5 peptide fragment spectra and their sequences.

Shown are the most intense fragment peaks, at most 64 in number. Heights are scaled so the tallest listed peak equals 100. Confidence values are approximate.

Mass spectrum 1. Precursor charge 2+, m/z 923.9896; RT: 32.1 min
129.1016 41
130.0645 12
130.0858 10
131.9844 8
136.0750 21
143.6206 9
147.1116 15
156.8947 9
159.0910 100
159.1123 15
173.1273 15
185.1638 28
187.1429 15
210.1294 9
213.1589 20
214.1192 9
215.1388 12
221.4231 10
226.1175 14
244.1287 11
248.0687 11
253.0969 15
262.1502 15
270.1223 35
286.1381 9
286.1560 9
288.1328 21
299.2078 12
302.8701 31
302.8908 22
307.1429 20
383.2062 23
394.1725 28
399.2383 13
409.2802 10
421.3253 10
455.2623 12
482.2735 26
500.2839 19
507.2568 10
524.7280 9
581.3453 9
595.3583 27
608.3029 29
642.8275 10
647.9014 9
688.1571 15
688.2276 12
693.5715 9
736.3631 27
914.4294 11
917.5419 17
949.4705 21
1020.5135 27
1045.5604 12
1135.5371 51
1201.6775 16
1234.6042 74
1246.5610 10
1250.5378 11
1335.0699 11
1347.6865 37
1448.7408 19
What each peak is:
147.1116,y1 +K
307.1429,y2 +C(+57.02)
394.1725,y3 +S
507.2568,y4 +L
608.3029,y5 +T
736.3631,y6 +Q
949.4705,y8 +NV
1020.5135,y9 +A
1135.5371,y10 +D
1234.6042,y11 +V
1347.6865,y12 +L
1448.7408,y13 +T
213.1589,b2 +LV
399.2383,b3 +W
500.2839,b4 +T
129.1016,y1-H2O
130.0858,y1-NH3
482.2735,b4-H2O
595.3583,b5-H2O
185.1638,a2
187.1429,internal-TL-CO
214.1192,internal-NV
215.1388,internal-TL
248.0687,internal-SC(+57.02)
270.1223,internal-WT-H2O
286.1381,internal-VDA
286.1560,internal-VW
288.1328,internal-WT
159.0910,W immonium
Proposed peptides:
1. LVWTLVDANVQTLSC(+57.02)K: 99%
Elemental formula: C82H135N21O25S
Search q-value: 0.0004
Source protein: Titin (Ttn, A2ASS6)
Organism: Mus musculus
Precursor neutral mass: 1845.965 Da

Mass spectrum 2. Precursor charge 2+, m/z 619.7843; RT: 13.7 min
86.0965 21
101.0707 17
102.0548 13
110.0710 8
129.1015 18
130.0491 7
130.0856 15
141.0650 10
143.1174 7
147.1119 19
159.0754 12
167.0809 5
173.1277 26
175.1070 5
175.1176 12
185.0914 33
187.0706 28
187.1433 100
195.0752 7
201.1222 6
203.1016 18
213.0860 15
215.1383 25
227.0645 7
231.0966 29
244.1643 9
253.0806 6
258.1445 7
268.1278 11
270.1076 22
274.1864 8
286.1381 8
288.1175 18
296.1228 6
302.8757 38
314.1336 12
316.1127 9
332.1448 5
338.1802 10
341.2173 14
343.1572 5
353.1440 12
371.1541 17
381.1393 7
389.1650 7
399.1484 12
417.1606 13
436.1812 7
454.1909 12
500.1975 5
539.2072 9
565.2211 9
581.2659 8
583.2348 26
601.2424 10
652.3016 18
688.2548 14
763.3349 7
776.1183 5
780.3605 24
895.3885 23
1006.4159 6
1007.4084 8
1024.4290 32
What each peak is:
175.1176,y1 +R
338.1802,y2 +Y
581.2659,y4 +NE
652.3016,y5 +A
780.3605,y6 +Q
895.3885,y7 +D
1024.4290,y8 +E
215.1383,b2 +TL
763.3349,y6-NH3
1006.4159,y8-H2O
1007.4084,y8-NH3
187.1433,a2
86.0965,L/I immonium
101.0707,Q immonium
102.0548,E immonium
Proposed peptides:
1. TLEDQANEYR: 99%
Elemental formula: C51H79N15O21
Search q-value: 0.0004
Source protein: Myosin-6 (Myh6, Q02566)
Organism: Mus musculus
Precursor neutral mass: 1237.554 Da

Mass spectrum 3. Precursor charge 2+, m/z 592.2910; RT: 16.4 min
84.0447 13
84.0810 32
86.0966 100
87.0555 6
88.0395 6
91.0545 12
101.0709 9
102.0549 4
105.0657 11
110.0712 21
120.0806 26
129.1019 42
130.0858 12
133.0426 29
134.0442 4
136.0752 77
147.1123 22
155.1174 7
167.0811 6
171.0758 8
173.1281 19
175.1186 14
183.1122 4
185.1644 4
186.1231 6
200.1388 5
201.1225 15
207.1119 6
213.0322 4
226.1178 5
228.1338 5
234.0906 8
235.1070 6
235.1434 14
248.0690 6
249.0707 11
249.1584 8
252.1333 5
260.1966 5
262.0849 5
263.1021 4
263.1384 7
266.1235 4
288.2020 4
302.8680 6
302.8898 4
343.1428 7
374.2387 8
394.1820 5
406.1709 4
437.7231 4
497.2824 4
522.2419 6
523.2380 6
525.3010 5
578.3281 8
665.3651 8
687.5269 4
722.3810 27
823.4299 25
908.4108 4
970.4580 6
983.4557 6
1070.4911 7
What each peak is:
147.1123,y1 +K
260.1966,y2 +I
374.2387,y3 +N
578.3281,y5 +GF
665.3651,y6 +S
722.3810,y7 +G
823.4299,y8 +T
983.4557,y9 +C(+57.02)
1070.4911,y10 +S
201.1225,b2 +LS
129.1019,y1-H2O
130.0858,y1-NH3
183.1122,b2-H2O
343.1428,b3-H2O
173.1281,a2
406.1709,internal-SGFN
84.0810,K-NH3 immonium
86.0966,L/I immonium
87.0555,N immonium
120.0806,F immonium
133.0426,C(cam) immonium
134.0442,C(cam) immonium 13C
Proposed peptides:
1. LSC(+57.02)TGSGFNIK: 99%
Elemental formula: C50H82N14O17S
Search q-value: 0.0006
Precursor neutral mass: 1182.567 Da

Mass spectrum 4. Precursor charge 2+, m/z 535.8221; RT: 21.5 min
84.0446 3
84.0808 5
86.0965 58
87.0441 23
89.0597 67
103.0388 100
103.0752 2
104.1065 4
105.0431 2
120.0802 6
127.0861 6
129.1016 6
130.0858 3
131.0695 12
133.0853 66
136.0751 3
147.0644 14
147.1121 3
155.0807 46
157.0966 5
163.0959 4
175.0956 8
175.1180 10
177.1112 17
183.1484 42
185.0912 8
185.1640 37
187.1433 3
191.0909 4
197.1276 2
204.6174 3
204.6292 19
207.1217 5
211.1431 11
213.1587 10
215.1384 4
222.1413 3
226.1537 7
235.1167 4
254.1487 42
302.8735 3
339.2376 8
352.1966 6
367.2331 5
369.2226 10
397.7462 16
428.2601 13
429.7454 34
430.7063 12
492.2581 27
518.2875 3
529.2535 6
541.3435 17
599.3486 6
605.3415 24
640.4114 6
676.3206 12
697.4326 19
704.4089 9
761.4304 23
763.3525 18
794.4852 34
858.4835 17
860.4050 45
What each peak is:
175.1180,y1 +R
492.2581,y4 +GLM(+15.99)
605.3415,y5 +I
704.4089,y6 +V
761.4304,y7 +G
858.4835,y8 +P
429.7454,y8++
213.1587,b2 +IV
367.2331,b4 +PG
428.2601,y4-CH4SO
541.3435,y5-CH4SO
640.4114,y6-CH4SO
697.4326,y7-CH4SO
794.4852,y8-CH4SO
397.7462,y8-CH4SO++
185.1640,a2
339.2376,a4
254.1487,internal-VPG
86.0965,L/I immonium
Proposed peptides:
1. IVPGVIGLM(+15.99)R: 99%
Elemental formula: C48H87N13O12S
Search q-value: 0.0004
Source protein: Titin (Ttn, A2ASS6)
Organism: Mus musculus
Precursor neutral mass: 1069.630 Da

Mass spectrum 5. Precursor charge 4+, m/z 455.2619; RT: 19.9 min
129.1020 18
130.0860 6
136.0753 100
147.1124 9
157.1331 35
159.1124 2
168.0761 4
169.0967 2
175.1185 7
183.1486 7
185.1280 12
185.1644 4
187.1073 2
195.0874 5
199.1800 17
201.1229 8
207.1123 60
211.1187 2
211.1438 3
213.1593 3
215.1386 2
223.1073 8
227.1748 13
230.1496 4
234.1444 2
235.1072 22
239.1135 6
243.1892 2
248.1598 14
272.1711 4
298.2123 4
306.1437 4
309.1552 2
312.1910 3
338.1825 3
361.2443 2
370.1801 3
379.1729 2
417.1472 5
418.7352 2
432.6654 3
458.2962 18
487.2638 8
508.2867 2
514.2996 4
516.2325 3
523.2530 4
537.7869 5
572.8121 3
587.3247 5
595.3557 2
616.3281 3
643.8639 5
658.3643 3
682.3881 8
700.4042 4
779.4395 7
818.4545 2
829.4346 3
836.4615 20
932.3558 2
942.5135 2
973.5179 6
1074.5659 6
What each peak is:
147.1124,y1 +K
248.1598,y2 +T
361.2443,y3 +I
458.2962,y4 +P
595.3557,y5 +H
682.3881,y6 +S
779.4395,y7 +P
836.4615,y8 +G
418.7352,y8++
973.5179,y9 +H
487.2638,y9++
1074.5659,y10 +T
537.7869,y10++
587.3247,y11++ +V
643.8639,y12++ +L
700.4042,y13++ +L
235.1072,b2 +AY
306.1437,b3 +A
129.1020,y1-H2O
130.0860,y1-NH3
230.1496,y2-H2O
818.4545,y8-H2O
514.2996,b5-H2O
207.1123,a2
157.1331,internal-AI-CO
183.1486,internal-PI-CO
185.1280,internal-AI
185.1644,internal-LV-CO
195.0874,internal-HG
199.1800,internal-IL-CO
201.1229,internal-VT
211.1187,internal-TH-CO
211.1438,internal-PI
213.1593,internal-LV
215.1386,internal-IT
227.1748,internal-IL
239.1135,internal-TH
298.2123,internal-AIL
312.1910,internal-PIT
338.1825,internal-VTH
379.1729,internal-HGPS
136.0753,Y immonium
Proposed peptides:
1. AYAILLVTHGPSHPITK: 99%
Elemental formula: C85H136N22O22
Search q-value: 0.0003
Source protein: Histone-lysine N-methyltransferase Smyd1 (Smyd1, P97443)
Organism: Mus musculus
Precursor neutral mass: 1817.018 Da

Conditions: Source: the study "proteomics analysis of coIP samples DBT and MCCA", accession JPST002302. The sample originates from Mus musculus. Protease used: trypsin. Spectra were acquired by HCD fragmentation; the instrument was Q Exactive.